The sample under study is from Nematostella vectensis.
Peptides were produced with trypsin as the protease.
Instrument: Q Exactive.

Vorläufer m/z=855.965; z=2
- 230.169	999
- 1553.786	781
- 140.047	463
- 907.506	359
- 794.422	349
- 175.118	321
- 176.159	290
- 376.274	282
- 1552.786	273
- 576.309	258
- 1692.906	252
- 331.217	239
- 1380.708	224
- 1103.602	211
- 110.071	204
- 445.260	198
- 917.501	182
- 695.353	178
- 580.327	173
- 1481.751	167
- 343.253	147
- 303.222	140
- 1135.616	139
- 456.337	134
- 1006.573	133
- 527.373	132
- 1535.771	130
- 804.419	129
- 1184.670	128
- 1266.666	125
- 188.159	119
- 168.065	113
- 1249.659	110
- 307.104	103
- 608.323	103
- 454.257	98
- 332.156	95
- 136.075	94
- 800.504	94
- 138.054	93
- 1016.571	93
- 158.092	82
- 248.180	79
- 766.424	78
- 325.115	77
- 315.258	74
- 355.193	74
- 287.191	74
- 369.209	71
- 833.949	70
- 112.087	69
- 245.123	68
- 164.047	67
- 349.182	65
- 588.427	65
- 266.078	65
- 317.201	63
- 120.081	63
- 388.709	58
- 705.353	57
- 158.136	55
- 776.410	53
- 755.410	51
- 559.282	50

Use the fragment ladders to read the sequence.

Precursor neutral mass is 1709.915 Da (m/z 855.965, charge state 2+).

y series, read from the C-terminus, starting from water plus a proton (19.018):
y1 175.118: +156.100 = R
y3 349.182: +174.064 = possibly S + S
y5 576.309: +227.127 = a gap that may be A + R, or L/I + N, or Q + V (this step gives no order)
y6 705.353: +129.044 = E
y7 804.419: +99.066 = V
y8 917.501: +113.082 = L/I
y9 1016.571: +99.070 = V
y10 1103.602: +87.031 = S
y11 1266.666: +163.064 = Y
y12 1380.708: +114.042 = N
From the final y ion to the whole peptide (MH+): 330.21 = T with the terminal +229.16

In the b series, reading runs from the N-terminus and begins at a proton (1.007):
b1 331.217: +330.210 = T with the terminal +229.16
b2 445.260: +114.043 = N
b3 608.323: +163.063 = Y
b4 695.353: +87.030 = S
b5 794.422: +99.069 = V
b6 907.506: +113.084 = L/I
b7 1006.573: +99.067 = V
b8 1135.616: +129.043 = E
b9 1249.659: +114.043 = N

Across the two ladders, b 1249.659 to the complement of y 349.182: 113.09 = L/I

Together the steps give (tmt)-TNYSVLVENL[174.064]R, with each open stretch written as its mass. L is written for L/I.

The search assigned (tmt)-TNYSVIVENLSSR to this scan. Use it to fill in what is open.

The gap of 174.064 is SS, calculated 174.064.
Total: 1709.915 Da calculated, 1709.915 Da from the precursor.

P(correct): 0.99
Interpreted peaks:
mz,ion
112.087,imm R-NH3
136.075,imm Y
158.092,y1-NH3
175.118,y1
230.169,whole tag
245.123,y2-NH3
303.222,a1
331.217,b1
332.156,y3-NH3
349.182,y3
445.260,b2
559.282,y5-NH3
576.309,y5
580.327,a3
608.323,b3
695.353,b4
705.353,y6
766.424,a5
776.410,b5-H2O
794.422,b5
804.419,y7
907.506,b6
917.501,y8
1006.573,b7
1016.571,y9
1103.602,y10
1135.616,b8
1249.659,b9
1266.666,y11
1380.708,y12